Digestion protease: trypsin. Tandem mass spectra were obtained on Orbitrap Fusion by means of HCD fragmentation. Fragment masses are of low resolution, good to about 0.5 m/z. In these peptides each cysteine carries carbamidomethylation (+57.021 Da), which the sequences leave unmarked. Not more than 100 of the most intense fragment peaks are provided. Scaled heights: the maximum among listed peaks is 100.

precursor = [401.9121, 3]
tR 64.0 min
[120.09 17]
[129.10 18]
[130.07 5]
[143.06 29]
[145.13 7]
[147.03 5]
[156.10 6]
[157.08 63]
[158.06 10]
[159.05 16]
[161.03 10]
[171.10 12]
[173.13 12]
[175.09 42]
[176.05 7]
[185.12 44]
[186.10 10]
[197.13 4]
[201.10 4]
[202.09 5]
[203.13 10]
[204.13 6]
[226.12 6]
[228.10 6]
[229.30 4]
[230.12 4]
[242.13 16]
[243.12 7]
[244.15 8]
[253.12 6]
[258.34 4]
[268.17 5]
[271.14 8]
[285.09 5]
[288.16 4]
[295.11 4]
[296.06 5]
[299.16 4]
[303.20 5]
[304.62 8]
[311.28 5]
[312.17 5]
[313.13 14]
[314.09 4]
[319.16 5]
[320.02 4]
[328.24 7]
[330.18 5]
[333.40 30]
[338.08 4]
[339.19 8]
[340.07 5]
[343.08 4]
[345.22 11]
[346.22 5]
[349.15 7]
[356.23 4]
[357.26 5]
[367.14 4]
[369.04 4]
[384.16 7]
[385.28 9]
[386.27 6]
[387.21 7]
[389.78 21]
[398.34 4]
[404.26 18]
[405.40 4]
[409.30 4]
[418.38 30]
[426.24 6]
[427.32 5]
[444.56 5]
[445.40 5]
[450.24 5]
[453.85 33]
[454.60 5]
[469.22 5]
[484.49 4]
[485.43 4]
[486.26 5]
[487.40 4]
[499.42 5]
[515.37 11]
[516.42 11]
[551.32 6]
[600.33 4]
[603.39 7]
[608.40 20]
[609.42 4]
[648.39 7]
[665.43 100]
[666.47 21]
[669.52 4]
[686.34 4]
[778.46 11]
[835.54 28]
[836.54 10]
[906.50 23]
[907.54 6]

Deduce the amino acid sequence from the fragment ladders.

Charge 3+ and m/z 401.9121 put the neutral mass of the precursor at 1202.714 Da.

y series, read from the C-terminus, beginning at water plus a proton (19.018):
y1 175.09: +156.07 = R
y2 303.20: +128.11 = K/Q
y3 404.26: +101.06 = T
y4 551.32: +147.06 = F
y5 608.40: +57.08 = G
y6 665.43: +57.03 = G
y7 778.46: +113.03 = L/I
y8 835.54: +57.08 = G
y9 906.50: +70.96 = A
MH+ exceeds the last y ion by 297.22, corresponding to perhaps C(+57.02) + H (order unknown)

Here is the b series, read from the N-terminus and starting from a proton (1.007):
b2 185.12: +184.11 = perhaps A + L/I, or P + S (order unknown)
b 426.24: +241.12 = perhaps K/Q + L/I (order unknown)

Joining the ladders at b 185.12 and y 906.50: 113.11 = L/I

These singly charged ions give only part of the sequence: <gap 184.11>LAGLGGFT(K/Q)R. L = Leu or Ile.

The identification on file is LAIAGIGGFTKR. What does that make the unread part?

LA weighs 184.121, for the gap of 184.11.
Its calculated mass is 1202.714 Da, and the precursor gives 1202.714.

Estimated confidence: 99%
Fragment annotation: {"175.09": "y1 +R", "303.20": "y2 +K", "404.26": "y3 +T", "551.32": "y4 +F", "608.40": "y5 +G", "665.43": "y6 +G", "333.40": "y6(2+)", "778.46": "y7 +I", "389.78": "y7(2+)", "835.54": "y8 +G", "418.38": "y8(2+)", "906.50": "y9 +A", "453.85": "y9(2+)", "185.12": "b2 +LA", "426.24": "b5 +IAG", "515.37": "b11(2+)", "157.08": "y1-18 or a2", "120.09": "F immonium", "405.40": "y3 13C", "609.42": "y5 13C", "666.47": "y6 13C", "836.54": "y8 13C", "907.54": "y9 13C"}